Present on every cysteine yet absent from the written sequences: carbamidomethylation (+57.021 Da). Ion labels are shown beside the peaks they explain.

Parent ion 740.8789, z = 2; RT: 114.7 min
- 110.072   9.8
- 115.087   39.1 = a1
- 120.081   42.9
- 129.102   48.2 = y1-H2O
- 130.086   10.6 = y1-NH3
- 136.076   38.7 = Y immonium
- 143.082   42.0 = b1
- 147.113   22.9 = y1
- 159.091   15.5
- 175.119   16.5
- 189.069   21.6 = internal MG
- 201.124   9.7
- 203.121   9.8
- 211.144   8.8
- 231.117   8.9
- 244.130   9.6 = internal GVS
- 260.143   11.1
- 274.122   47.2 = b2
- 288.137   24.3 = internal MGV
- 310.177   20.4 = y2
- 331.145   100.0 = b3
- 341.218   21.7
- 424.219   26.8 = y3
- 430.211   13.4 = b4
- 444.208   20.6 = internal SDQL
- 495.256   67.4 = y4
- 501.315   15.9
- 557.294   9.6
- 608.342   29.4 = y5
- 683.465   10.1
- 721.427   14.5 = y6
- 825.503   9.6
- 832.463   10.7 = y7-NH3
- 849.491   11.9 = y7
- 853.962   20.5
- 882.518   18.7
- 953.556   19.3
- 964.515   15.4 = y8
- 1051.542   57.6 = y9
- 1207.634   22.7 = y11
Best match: (carb)-VMGVSDQLIANYK (90%)
Modified residues: carbamylation on the N-terminus
Formula: C64H105N17O21S
Monoisotopic mass: 1479.7392 Da
Intensity explained: 73%
Cleavages seen: 12 of 12
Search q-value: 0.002

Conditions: Sample organism: Tenebrio molitor. Recorded for this sample: material: ovary; time: 1 days post-eclosion. Enzymatic digestion was performed using trypsin. Setup: Q Exactive HF, HCD.